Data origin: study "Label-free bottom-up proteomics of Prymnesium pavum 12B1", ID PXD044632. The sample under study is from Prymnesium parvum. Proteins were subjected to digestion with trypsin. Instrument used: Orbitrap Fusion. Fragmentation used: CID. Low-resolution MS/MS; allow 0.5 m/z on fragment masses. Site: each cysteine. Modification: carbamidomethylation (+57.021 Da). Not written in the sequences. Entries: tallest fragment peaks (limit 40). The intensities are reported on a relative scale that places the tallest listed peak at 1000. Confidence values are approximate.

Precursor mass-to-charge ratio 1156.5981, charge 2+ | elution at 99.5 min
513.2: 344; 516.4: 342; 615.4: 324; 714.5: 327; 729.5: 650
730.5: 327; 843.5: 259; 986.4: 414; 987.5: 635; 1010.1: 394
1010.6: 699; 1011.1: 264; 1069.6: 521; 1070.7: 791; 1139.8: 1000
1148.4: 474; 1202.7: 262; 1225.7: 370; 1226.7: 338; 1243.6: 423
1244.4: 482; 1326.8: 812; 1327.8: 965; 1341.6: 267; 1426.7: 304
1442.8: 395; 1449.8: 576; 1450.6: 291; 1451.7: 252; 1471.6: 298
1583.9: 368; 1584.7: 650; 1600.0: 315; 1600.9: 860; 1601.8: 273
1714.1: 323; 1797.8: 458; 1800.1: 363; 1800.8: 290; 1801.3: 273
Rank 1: HNNFSLGTDTGVNLLNVGQIAK
How sure: fairly high
Modified residues: none
Formula: C100H162N30O33
Precursor error: -4.5 ppm
Cleavages seen: 8 of 21
From protein: GS catalytic domain-containing protein (AB1Y20_014018, A0AB34II45)
Organism: Prymnesium parvum
Residues whose order the peaks leave open: H1-F4, S5-L6, G7-D9, G11-V12, N13-L15, G18-K22
Annotation: 513.2 (b(4)) | 516.4 (y(5)) | 615.4 (y(6)) | 729.5 (y(7)) | 730.5 (y(7) 13C) | 843.5 (a(8)) | 986.4 (b(9)) | 1069.6 (y(10)) | 1148.4 (p-NH3++) | 1225.7 (y(12)) | 1226.7 (y(12) 13C) | 1243.6 (b(12)) | 1326.8 (y(13)) | 1583.9 (b(15)) | 1600.0 (y(16)) | 1800.1 (y(18))